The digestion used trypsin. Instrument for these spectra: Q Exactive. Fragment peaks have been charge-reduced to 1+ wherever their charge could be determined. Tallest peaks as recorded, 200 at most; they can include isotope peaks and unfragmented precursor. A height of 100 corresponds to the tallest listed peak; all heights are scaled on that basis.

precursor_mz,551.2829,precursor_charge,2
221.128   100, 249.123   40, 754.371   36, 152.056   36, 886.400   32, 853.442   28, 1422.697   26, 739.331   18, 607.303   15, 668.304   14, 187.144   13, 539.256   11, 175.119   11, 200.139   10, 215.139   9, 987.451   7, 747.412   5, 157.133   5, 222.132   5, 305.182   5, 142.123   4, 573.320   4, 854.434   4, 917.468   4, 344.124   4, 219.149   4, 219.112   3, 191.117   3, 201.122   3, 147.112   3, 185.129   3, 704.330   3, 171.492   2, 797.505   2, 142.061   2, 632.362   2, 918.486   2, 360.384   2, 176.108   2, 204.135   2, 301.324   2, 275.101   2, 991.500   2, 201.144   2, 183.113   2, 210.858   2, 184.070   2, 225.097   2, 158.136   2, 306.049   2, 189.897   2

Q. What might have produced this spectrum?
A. TFVFSNTTGK, probability 0.99

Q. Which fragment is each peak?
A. 221.128 -> a2; 249.123 -> b2; 754.371 -> y7; 853.442 -> y8; 607.303 -> y6; 222.132 -> a2 iso1; 305.182 -> y3; 147.112 -> y1; 204.135 -> y2

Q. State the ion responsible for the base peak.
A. The signal at m/z 221.128 is annotated a2: the first 2 residues (TF), charge 1+, minus CO.